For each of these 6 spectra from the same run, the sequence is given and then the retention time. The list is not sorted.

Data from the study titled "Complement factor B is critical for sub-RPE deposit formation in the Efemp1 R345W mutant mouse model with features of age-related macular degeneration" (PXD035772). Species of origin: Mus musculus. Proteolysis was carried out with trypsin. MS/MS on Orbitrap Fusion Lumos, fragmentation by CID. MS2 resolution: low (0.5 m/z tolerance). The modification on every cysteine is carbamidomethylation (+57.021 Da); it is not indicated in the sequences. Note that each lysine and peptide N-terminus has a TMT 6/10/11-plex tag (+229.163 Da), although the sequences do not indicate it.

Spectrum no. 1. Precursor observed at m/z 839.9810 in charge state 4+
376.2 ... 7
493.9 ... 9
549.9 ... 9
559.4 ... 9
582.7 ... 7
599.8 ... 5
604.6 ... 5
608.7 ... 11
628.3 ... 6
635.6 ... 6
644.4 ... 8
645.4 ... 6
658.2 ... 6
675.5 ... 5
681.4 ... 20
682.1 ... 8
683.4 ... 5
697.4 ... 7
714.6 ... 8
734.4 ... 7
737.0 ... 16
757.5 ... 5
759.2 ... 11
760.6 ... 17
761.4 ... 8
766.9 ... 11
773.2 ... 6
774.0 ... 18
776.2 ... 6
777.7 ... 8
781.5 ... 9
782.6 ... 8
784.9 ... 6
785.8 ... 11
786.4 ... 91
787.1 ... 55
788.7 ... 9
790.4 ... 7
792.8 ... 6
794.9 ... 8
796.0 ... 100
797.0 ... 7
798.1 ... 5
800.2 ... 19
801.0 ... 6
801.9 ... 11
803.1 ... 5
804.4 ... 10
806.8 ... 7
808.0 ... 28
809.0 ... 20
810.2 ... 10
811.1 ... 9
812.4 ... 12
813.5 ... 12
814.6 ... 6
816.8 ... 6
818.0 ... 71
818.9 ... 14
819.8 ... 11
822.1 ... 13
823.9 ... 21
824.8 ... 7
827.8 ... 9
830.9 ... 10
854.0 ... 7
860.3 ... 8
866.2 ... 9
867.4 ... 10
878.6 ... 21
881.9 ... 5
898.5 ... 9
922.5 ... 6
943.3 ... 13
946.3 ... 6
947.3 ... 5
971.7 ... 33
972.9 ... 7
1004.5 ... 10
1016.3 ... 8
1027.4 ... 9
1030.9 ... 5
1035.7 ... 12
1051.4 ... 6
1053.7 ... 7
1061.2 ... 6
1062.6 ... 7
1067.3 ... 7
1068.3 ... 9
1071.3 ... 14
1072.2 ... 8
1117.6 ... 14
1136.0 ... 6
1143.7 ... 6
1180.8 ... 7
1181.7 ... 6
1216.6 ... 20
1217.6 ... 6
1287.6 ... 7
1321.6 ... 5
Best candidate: NSTLNTSGLVAQGEALPIPGAHRPGLVTK (0.99)
What each peak is:
y13++ 786.4
y17++ 971.7
y15++ 878.6
b10 1216.6
y11++ 681.4
y19++ 1071.3
b9 1117.6
y16++ 943.3
y18++ 1035.7
b14++ 801.9
b8 1004.5
y22+++ 804.4
y3-NH3 or b9++ 559.4
b6 860.3
b11 1287.6
y1 376.2
b4-NH3 628.3
b10 isotope 1217.6
Retention time: 164.0 min

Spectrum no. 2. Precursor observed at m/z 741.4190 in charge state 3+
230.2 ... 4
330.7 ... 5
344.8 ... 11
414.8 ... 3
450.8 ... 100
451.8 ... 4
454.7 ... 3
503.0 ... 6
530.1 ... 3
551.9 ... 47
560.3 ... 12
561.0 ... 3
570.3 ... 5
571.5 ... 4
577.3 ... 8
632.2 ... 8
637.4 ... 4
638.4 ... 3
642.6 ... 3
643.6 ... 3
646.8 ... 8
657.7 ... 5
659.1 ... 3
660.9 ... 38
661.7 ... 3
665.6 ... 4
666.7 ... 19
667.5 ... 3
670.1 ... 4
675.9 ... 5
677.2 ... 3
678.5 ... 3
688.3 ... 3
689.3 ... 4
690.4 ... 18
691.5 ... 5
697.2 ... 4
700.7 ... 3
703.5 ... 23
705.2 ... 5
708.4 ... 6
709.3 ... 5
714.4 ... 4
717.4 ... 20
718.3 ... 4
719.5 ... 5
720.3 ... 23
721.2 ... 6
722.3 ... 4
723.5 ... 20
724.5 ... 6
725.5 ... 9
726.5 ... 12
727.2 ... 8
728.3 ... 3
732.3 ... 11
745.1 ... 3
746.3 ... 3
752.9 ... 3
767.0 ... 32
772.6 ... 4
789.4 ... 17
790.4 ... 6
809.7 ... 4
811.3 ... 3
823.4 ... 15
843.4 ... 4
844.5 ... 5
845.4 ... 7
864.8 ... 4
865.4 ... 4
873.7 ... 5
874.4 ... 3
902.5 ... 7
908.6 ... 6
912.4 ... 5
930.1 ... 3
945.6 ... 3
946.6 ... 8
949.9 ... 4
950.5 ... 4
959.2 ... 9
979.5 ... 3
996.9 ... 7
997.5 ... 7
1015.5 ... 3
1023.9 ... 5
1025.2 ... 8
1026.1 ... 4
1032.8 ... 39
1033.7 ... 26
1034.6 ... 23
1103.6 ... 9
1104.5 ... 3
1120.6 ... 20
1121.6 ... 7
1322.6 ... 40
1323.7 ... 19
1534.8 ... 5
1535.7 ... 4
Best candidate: TKPDSDW(+31.99)IVITSTLR (0.90)
What each peak is:
b4++ 450.8
b6++ 551.9
y11 1322.6
b7++ 660.9
b9++ 767.0
y9 1120.6
b8++ 717.4
y11 isotope 1323.7
y6 690.4
y7 789.4
b10++ 823.4
y5-NH3 560.3
b2++ 344.8
y9-NH3 1103.6
b13-H2O++ 959.2
y14++ 946.6
y5 577.3
y8 902.5
y9 isotope 1121.6
y7 isotope 790.4
y6 isotope 691.5
y13 1534.8
y12++ 719.5
y13 isotope 1535.7
y9++ 561.0
b2 688.3
y9-NH3 isotope 1104.5
Retention time: 154.9 min

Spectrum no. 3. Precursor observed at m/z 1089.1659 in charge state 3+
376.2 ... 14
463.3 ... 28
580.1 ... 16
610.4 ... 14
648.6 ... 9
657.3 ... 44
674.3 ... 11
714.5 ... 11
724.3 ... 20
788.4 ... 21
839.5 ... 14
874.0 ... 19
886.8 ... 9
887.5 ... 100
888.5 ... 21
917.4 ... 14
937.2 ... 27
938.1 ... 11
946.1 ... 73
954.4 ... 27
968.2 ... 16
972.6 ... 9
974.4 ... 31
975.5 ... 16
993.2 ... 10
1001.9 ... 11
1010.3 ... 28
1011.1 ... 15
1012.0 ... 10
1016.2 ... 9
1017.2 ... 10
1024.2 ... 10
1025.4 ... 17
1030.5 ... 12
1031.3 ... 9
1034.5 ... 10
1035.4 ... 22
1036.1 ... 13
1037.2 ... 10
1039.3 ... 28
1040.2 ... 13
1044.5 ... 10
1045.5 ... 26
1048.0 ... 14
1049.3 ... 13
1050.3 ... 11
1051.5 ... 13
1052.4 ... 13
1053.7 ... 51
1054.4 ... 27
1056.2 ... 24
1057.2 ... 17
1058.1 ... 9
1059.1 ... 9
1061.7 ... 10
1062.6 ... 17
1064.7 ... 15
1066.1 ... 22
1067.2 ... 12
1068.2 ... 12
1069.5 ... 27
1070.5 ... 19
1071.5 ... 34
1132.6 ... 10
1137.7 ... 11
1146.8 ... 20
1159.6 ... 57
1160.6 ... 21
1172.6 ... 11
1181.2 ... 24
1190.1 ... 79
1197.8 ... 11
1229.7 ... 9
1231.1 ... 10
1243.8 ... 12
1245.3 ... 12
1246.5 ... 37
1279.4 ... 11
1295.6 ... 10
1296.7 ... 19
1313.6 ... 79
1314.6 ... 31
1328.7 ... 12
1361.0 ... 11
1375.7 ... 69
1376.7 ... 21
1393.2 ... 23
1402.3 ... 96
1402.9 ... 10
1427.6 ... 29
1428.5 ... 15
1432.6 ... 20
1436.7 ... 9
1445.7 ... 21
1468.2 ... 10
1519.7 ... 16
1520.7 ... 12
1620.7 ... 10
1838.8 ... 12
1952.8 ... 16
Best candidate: TSQQNVSNASEGSTW(+31.99)NPFDDDNFSK (0.90)
What each peak is:
b6 887.5
b23++ 1402.3
y19++ 1190.1
y9 1313.6
y14++ 946.1
b11 1375.7
b9 1159.6
y16++ 1053.7
b4-NH3 or y9++ 657.3
b10 1246.5
b8-NH3 1071.5
y9 isotope 1314.6
b7 974.4
y10 1427.6
y15++ 1010.3
y2 463.3
y6 954.4
y7 1069.5
b23-H2O++ 1393.2
b24++ 1445.7
b11 isotope 1376.7
b5 788.4
b9 isotope 1160.6
b6 isotope 888.5
y4 724.3
y18++ 1146.8
b12 1432.6
y21++ 1296.7
y12++ 874.0
b17++ 1025.4
b16 1952.8
b13 1519.7
b7 isotope 975.5
y10 isotope 1428.5
y3 610.4
y5 839.5
y1 376.2
y13++ 917.4
y7-H2O 1051.5
b22++ 1328.7
b13 isotope 1520.7
b15 1838.8
y10++ 714.5
b4 674.3
b14 1620.7
y9-H2O 1295.6
y24++ 1468.2
b24-H2O++ 1436.7
Retention time: 161.4 min

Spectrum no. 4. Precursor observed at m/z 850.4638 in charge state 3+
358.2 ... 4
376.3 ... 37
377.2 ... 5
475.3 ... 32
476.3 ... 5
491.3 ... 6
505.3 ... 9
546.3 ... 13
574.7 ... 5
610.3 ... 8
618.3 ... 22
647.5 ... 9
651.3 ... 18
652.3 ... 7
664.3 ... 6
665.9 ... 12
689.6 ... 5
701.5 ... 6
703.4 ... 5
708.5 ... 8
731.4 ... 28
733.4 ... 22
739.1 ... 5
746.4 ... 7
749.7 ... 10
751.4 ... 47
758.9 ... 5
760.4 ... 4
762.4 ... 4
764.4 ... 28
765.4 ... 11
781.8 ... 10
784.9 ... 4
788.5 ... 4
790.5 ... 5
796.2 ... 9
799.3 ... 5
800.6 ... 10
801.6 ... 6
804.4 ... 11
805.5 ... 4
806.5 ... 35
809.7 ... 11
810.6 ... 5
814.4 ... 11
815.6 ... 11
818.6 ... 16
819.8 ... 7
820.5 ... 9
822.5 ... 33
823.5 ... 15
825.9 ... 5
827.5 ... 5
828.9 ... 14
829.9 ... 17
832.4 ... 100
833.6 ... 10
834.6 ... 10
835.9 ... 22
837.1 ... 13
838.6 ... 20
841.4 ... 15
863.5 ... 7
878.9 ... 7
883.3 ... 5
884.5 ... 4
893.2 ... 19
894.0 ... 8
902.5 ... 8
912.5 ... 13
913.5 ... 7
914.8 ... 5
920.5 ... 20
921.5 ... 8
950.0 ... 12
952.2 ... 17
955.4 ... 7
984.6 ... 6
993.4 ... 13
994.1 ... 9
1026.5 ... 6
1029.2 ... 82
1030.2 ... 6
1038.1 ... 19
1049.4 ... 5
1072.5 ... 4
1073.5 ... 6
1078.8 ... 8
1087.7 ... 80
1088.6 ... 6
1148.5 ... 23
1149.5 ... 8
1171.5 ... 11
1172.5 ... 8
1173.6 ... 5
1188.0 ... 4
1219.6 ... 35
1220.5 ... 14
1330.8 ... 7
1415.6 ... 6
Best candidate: SSSLDSGADVAPVTLGDTTAVK (0.99)
What each peak is:
b20-H2O++ 1029.2
b21++ 1087.7
y13++ 751.4
y1 376.3
b11 1219.6
b15-H2O++ or b6 806.5
y2 475.3
y5-NH3 731.4
b10 1148.5
y7 920.5
b20++ 1038.1
b18++ 952.2
b11 isotope 1220.5
b19-H2O++ 993.4
y3 546.3
y11++ 665.9
y4 647.5
b11++ 610.3
y7 isotope 921.5
y7-H2O 902.5
b13++ 708.5
b10 isotope 1149.5
y11 1330.8
y20++ 1073.5
b3 491.3
b13 1415.6
y2 isotope 476.3
y1 isotope 377.2
b14++ 758.9
b9 1049.4
y1-H2O 358.2
Retention time: 152.5 min

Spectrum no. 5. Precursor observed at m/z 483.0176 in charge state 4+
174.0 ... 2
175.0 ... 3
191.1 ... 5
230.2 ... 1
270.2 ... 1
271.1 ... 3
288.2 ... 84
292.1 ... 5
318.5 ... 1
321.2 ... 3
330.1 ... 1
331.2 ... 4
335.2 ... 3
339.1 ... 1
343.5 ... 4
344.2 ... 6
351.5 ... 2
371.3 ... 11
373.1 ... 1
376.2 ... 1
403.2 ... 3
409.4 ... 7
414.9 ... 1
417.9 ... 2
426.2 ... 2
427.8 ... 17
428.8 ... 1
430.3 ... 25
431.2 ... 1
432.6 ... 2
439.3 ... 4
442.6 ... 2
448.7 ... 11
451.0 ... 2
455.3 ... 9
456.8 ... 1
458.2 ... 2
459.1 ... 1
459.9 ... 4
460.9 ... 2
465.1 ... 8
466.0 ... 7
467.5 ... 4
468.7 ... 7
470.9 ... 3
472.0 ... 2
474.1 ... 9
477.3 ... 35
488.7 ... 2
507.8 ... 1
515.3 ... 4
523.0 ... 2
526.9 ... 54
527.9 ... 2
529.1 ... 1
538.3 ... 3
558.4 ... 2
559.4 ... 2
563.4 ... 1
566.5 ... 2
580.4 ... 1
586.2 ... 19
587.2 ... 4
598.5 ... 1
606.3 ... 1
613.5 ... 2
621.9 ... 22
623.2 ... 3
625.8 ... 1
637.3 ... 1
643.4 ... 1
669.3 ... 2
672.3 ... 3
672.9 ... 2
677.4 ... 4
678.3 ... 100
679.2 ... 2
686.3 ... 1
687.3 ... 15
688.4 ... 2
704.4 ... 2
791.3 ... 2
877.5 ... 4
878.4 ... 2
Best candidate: DLGATW(+3.99)VVLGHSERR (0.90)
What each peak is:
y9++ 526.9
y8++ 477.3
a2 430.3
y10++ 621.9
b4 586.2
y7++ 427.8
b5 687.3
y11+++ 448.7
y6++ 371.3
b6 877.5
b3 515.3
b4 isotope 587.2
y2 331.2
y1 175.0
y11++ 672.3
b8++ 538.3
b5 isotope 688.4
b5-H2O 669.3
b6 isotope 878.4
Retention time: 119.8 min

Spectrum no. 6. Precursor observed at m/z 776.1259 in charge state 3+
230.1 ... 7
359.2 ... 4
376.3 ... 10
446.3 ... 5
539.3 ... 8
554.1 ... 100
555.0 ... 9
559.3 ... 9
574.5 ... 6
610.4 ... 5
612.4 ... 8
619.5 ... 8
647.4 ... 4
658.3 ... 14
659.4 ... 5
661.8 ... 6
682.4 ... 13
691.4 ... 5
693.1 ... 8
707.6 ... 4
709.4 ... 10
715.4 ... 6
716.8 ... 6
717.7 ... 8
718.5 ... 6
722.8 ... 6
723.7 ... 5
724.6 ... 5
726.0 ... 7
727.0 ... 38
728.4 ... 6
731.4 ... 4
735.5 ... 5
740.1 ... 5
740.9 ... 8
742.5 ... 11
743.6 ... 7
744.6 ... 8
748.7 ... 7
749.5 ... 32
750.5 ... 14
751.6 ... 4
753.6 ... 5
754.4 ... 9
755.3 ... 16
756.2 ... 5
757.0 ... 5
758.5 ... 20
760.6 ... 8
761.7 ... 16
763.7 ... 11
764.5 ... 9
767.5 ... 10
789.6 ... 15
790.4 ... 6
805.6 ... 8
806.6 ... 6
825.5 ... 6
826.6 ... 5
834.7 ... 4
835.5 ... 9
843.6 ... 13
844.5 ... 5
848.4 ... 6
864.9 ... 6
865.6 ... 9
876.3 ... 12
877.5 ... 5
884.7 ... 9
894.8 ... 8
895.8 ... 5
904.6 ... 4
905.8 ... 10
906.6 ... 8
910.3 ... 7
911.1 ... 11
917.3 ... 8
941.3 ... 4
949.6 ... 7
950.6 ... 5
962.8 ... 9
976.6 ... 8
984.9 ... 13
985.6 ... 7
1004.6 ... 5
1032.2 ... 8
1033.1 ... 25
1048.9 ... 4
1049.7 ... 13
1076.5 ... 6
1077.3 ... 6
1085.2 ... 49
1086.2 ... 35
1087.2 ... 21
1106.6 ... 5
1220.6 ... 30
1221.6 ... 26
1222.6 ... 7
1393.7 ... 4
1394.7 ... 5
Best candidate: ESLVFAQTDKPIYK (0.99)
What each peak is:
y5++ 554.1
y4 749.5
b9 1220.6
y9++ 761.7
b10++ 789.6
b4 658.3
y4 isotope 750.5
y13++ 984.9
b6 or y11-NH3++ 876.3
y1 376.3
y11++ 884.7
b3 559.3
y2 539.3
b5 805.6
y8++ 726.0
b4 isotope 659.4
b2 446.3
b7 1004.6
y5 1106.6
y4-H2O 731.4
Retention time: 152.2 min